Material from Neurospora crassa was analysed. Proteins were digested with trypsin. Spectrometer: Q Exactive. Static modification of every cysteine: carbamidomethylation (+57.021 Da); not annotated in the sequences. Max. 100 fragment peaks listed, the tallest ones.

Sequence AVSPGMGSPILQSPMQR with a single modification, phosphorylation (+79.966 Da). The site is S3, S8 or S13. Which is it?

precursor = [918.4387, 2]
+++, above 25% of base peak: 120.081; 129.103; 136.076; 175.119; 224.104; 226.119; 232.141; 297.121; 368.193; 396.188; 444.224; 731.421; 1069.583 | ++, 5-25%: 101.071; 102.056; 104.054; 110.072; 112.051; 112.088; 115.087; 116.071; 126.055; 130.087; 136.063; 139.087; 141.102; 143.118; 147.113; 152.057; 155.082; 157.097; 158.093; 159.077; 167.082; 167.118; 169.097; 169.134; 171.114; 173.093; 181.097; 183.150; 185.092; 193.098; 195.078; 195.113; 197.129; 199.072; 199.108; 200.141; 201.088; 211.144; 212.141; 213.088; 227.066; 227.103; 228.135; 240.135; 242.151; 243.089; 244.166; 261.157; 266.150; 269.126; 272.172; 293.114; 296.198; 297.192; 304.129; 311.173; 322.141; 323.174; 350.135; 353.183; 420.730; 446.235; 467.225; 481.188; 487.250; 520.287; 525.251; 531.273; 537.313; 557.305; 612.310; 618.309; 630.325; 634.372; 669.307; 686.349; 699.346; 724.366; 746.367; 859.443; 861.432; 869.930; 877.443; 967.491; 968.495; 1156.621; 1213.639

S3 is the site: AVS(ph)PGMGSPILQSPMQR. Evidence: y10+ at 1156.621 and y11+ at 1213.639. Fits S3. Does not fit S8. Compatible with y5+ at 618.309, y9+ at 1069.583 and y11+ at 1213.639: S3. Not compatible: S13.

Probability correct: 90%
Peaks accounted for:
Imm-Q 101.071
Imm-M 104.054
Imm-R-NH3 112.088
a2+ 143.118
y1-NH3+ 158.093
b2+ 171.114
y1+ 175.119
b3-H3PO4+ 240.135
b6-H3PO4+ 525.251
y4+ 531.273
y5+ 618.309
b8-H3PO4+ 669.307
y6+ 746.367
y7+ 859.443
y9+ 1069.583
y10+ 1156.621
y11+ 1213.639